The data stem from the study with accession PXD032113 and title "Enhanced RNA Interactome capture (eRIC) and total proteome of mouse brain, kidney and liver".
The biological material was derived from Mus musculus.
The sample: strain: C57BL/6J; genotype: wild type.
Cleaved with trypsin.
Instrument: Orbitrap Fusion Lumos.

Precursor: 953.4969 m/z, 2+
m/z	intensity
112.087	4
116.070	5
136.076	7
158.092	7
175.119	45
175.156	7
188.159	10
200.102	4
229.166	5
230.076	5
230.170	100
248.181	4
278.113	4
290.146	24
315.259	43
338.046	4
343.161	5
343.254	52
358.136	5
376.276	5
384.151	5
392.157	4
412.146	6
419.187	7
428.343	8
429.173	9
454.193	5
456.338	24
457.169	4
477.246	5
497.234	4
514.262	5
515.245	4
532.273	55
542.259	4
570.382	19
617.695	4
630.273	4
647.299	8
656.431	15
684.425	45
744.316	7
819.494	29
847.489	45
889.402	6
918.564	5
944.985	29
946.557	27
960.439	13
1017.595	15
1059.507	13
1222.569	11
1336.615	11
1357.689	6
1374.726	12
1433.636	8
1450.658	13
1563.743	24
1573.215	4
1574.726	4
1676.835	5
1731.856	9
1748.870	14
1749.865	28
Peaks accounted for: {"175.119": "y1 +R", "290.146": "y2 +D", "419.187": "y3 +E", "532.273": "y4 +I", "647.299": "y5 +D", "889.402": "y7 +QN", "960.439": "y8 +A", "1059.507": "y9 +V", "1222.569": "y10 +Y", "1336.615": "y11 +N", "1450.658": "y12 +N", "1563.743": "y13 +L", "343.254": "b1 +(tmt)-L", "456.338": "b2 +L", "570.382": "b3 +N", "684.425": "b4 +N", "847.489": "b5 +Y", "946.557": "b6 +V", "1017.595": "b7 +A", "1374.726": "b10 +QND", "158.092": "y1-NH3", "514.262": "y4-H2O", "515.245": "y4-NH3", "630.273": "y5-NH3", "744.316": "y6-NH3", "1433.636": "y12-NH3", "1357.689": "b10-NH3", "315.259": "a1", "428.343": "a2", "656.431": "a4", "819.494": "a5", "918.564": "a6", "944.985": "parent-NH3²⁺", "200.102": "int(AQ)", "230.076": "int(ND)", "278.113": "int(NY)", "343.161": "int(NDI)", "358.136": "int(QND)", "392.157": "int(NNY)", "429.173": "int(AQND)", "112.087": "immonium R-NH3", "136.076": "immonium Y", "230.170": "whole tag"}
Leading candidate: (tmt)-LLNNYVAQNDIEDR [99%]
PTMs: a TMT 6/10/11-plex tag on the N-terminus; Chemical formula: C79[13C]4H133N22[15N]O28; Mass error: -0.1 ppm; Bonds covered: 12 of 13; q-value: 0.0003; Protein's organism: Mus musculus; Precursor neutral mass: 1904.979 Da; Order taken from the database: Q8-N9